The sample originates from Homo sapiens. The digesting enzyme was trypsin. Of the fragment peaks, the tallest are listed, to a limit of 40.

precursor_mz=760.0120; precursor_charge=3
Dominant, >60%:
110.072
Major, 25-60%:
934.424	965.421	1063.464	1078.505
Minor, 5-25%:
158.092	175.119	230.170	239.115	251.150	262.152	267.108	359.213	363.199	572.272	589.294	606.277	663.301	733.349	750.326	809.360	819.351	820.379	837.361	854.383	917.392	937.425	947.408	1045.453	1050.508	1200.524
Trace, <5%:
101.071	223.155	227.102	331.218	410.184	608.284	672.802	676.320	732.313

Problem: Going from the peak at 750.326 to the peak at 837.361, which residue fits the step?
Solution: It works out to 87.035, which fits serine (S) (residue mass 87.032).

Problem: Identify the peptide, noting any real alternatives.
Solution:
* [+229.1629]-ESC[+57.0215]GSSQLHENSGSPETSR [0.99]

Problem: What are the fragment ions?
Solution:
101.07 immonium Q
110.07 immonium H
158.09 y1-NH3
175.12 y1
223.16 LH-CO internal
227.10 PE internal
230.17 tag ion
239.12 HE-CO internal
251.15 LH internal
262.15 y2
267.11 HE internal
331.22 a1
359.21 b1
363.20 y3
572.27 y5-NH3
589.29 y5
606.28 b3
608.28 b9(2+)
663.30 b4
672.80 b10(2+)
676.32 y6
732.31 b5-H2O
733.35 y7
750.33 b5
809.36 a6
819.35 b6-H2O
820.38 y8
837.36 b6
917.39 y9-NH3
934.42 y9
937.43 a7
947.41 b7-H2O
965.42 b7
1045.45 y10-H2O
1050.51 a8
1063.46 y10
1078.51 b8
1200.52 y11